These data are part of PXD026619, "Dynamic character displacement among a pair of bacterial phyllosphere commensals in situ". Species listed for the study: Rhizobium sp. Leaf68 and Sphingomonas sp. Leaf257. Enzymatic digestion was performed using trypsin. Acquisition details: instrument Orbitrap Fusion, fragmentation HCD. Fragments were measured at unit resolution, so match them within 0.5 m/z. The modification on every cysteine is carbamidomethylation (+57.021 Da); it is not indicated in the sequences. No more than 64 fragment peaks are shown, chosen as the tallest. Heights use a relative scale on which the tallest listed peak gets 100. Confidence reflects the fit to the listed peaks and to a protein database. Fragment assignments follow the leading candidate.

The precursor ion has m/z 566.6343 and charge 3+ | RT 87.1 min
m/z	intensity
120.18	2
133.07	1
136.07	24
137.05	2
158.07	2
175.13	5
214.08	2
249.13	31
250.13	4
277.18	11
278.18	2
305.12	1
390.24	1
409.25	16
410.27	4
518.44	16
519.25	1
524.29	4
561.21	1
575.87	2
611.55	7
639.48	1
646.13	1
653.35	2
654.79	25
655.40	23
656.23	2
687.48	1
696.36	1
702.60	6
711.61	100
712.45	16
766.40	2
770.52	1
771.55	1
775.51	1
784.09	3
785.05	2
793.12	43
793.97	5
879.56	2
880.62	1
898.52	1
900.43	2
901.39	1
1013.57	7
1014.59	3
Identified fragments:
175.13: y1 +R
409.25: y3 +SF
524.29: y4 +D
653.35: y5 +E
766.40: y6 +L
518.44: y8++ +RL
575.87: y9++ +D
611.55: y10++ +A
654.79: y11++ +S
711.61: y12++ +L
793.12: y13++ +Y
277.18: b2 +IY
702.60: y12-H2O++
784.09: y13-H2O++
249.13: a2
136.07: immonium Y
Hits: {"IYLSADRLLEDSFR": "99%"}
PTMs: none
Elemental formula: C76H120N20O24
Share of listed intensity explained: 76%
Bond coverage: 11 of 13
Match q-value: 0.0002
Neutral mass: 1696.881 Da
Order not shown by the fragments: R7-L8, S12-F13